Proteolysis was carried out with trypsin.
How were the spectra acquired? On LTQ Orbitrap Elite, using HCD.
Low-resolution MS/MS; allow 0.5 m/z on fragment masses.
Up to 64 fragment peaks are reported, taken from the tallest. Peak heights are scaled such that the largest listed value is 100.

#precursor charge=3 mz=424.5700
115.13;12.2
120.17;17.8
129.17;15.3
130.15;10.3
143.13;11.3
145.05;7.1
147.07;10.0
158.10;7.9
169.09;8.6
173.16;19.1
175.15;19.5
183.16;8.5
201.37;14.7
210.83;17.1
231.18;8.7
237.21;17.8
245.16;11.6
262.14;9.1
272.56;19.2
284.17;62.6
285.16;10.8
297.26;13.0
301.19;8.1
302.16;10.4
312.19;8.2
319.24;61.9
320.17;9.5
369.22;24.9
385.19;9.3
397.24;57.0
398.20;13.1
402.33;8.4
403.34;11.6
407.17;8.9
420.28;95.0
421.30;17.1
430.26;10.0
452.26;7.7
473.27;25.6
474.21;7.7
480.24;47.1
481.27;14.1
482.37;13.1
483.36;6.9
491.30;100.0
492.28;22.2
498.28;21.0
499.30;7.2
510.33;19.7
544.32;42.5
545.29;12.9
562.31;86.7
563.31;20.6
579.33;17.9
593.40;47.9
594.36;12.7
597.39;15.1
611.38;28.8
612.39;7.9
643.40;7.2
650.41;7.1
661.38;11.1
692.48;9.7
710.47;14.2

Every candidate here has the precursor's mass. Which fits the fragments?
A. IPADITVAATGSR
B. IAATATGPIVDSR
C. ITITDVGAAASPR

IPADITVAATGSR (A).

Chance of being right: 0.99
Labelled peaks:
175.15,y1
262.14,y2
319.24,y3
420.28,y4
210.83,y4^2+
491.30,y5
562.31,y6
661.38,y7
397.24,b4
510.33,b5
611.38,b6
710.47,b7
158.10,y1-NH3
245.16,y2-NH3
301.19,y3-H2O
302.16,y3-NH3
473.27,y5-H2O
643.40,y7-H2O
593.40,b6-H2O
692.48,b7-H2O
183.16,a2
369.22,a4
398.20,b4 M+1
421.30,y4 M+1
474.21,y5-H2O M+1
563.31,y6 M+1
594.36,b6-H2O M+1
612.39,b6 M+1